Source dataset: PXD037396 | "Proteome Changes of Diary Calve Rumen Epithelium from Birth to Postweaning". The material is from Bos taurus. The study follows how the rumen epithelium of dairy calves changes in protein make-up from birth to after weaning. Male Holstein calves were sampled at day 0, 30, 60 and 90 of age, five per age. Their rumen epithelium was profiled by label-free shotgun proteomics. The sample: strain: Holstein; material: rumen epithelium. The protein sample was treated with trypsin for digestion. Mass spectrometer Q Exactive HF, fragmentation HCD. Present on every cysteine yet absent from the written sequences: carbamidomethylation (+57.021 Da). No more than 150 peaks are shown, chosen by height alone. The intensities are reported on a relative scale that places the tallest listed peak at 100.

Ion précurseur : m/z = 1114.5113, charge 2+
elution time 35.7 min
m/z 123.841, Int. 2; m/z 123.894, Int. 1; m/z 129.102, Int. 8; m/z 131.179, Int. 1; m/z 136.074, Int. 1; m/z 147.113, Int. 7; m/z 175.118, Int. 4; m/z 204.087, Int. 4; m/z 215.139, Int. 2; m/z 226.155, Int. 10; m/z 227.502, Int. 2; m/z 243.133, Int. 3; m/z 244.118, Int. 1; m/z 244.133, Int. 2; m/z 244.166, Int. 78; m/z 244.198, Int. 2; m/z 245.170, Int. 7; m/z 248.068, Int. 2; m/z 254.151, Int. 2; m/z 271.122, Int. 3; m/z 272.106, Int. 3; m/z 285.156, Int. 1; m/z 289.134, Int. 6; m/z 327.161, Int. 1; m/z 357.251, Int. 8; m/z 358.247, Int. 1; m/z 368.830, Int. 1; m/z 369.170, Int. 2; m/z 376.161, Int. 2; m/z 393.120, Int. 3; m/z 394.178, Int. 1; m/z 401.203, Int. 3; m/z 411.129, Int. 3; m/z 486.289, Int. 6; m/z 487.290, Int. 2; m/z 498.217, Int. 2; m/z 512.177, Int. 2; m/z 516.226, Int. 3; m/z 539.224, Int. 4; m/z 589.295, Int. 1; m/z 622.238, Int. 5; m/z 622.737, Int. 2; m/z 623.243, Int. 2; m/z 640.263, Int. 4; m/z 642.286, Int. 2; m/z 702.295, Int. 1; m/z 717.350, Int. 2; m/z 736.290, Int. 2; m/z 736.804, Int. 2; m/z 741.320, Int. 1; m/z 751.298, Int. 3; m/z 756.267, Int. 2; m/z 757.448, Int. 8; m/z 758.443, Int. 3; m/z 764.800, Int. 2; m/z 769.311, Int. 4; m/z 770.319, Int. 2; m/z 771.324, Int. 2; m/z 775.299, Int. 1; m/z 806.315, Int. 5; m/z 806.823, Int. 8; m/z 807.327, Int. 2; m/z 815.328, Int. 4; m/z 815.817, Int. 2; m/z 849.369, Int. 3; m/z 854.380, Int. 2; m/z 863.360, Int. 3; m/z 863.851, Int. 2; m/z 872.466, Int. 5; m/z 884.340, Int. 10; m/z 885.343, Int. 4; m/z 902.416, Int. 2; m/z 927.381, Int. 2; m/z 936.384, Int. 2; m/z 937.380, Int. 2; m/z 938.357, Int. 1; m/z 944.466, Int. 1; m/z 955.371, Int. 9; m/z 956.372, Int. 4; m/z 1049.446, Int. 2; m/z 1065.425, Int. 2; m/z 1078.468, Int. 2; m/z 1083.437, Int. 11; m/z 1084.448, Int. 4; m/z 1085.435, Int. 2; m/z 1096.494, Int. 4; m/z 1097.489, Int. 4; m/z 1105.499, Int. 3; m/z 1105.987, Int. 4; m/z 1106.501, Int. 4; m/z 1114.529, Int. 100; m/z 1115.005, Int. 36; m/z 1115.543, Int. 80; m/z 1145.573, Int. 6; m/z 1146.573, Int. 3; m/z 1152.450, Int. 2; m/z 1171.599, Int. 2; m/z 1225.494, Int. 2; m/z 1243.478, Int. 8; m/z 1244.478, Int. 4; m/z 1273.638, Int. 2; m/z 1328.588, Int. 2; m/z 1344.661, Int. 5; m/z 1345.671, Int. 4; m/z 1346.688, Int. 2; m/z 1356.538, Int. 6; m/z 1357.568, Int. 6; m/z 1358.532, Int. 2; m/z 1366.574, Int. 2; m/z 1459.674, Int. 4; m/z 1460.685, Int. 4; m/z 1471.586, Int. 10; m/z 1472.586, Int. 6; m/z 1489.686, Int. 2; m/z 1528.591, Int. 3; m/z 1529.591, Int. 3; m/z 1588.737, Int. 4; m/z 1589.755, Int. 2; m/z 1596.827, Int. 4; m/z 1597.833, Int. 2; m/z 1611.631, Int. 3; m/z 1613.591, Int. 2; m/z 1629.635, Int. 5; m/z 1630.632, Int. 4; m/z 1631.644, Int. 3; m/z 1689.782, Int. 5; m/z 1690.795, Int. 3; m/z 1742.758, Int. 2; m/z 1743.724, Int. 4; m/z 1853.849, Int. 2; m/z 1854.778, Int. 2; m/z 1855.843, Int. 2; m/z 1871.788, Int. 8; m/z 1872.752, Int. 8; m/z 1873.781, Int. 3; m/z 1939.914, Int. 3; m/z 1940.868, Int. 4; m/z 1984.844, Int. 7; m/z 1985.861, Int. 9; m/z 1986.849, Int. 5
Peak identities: y1 (147.11); y2 (244.17); y3 (357.25); y4 (486.29); y7 (757.45); y8 (872.47); y10 (1145.57); y11 (1273.64); y12 (1344.66); y13 (1459.67); y14 (1588.74); y15 (1689.78); y17 (1939.91); b2 (289.13); b3 (376.16); b4 (539.22); b5 (640.26); b6 (769.31); b7 (884.34); b8 (955.37); b9 (1083.44); b10 (1243.48); b10++ (622.24); b11 (1356.54); b12 (1471.59); b12++ (736.29); b13 (1528.59); b13++ (764.80); b14 (1629.64); b14++ (815.33); b15 (1742.76); b16 (1871.79); b16++ (936.38); b17 (1984.84); y1-H2O (129.10); y2-H2O (226.16); b2-H2O (271.12); b2-NH3 (272.11); b6-H2O (751.30); b8-NH3 (938.36); b9-H2O (1065.43); b14-H2O (1611.63); b14-H2O++ (806.32); b14-NH3++ (806.82); b15-NH3++ (863.36); b16-NH3 (1854.78); b16-H2O++ (927.38); a6 (741.32); p-H2O++ (1105.50); p-NH3++ (1105.99); internal TI (215.14); internal IE (243.13); internal CS (248.07); internal CSY-H2O (393.12); internal GTIE (401.20); internal CSY (411.13); internal CSYT (512.18); imm Y (136.07); y2 isotope (245.17); y4 isotope (487.29); b10++ isotope (622.74); b10++ 2nd isotope (623.24); b6 isotope (770.32); b6 2nd isotope (771.32); b14-NH3++ isotope (807.33); b7 isotope (885.34); b8 isotope (956.37); b9 isotope (1084.45); y10 isotope (1146.57); b10 isotope (1244.48); y12 isotope (1345.67); y13 isotope (1460.69); b12 isotope (1472.59); b13 isotope (1529.59); b14 isotope (1630.63); b14 2nd isotope (1631.64); y15 isotope (1690.80); b17 isotope (1985.86); b17 2nd isotope (1986.85)
First choice: KCSYTEDAQCIDGTIEIPK (99%)
Formula: C93H150N24O35S2
Bonds covered: 17 of 18
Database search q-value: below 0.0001
Organism: Bos taurus
Measured neutral mass: 2227.008 Da